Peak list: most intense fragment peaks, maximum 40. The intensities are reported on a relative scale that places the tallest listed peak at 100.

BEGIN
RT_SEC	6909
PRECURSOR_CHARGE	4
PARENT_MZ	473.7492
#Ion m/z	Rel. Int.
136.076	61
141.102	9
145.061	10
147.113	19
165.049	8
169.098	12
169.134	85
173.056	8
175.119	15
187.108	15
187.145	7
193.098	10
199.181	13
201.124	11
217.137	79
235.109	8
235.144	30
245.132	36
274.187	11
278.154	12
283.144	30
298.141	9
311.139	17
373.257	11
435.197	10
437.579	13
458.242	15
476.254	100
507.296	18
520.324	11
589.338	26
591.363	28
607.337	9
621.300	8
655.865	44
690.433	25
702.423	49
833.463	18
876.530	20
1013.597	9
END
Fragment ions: {"y1": 175.119, "y2": 274.187, "y3": 373.257, "y4": 520.324, "y5": 591.363, "y6": 690.433, "y7": 876.530, "y8": 1013.597, "y8(2+)": 507.296, "y10(2+)": 607.337, "y11(2+)": 655.865, "y11(3+)": 437.579, "b2": 173.056, "a2": 145.061, "internal PAE": 298.141, "internal PAEH": 435.197, "internal PAEHK(+58.01)": 621.300, "Y immonium": 136.076}
Candidate sequences:
  GDFYVPAEHK(+58.01)VAFVVR: more likely than not
Observed mass: 1890.968 Da

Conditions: The study covers Caenorhabditis elegans and Homo sapiens. The protease used was trypsin. Fragment spectra were generated by HCD and measured on Q Exactive HF.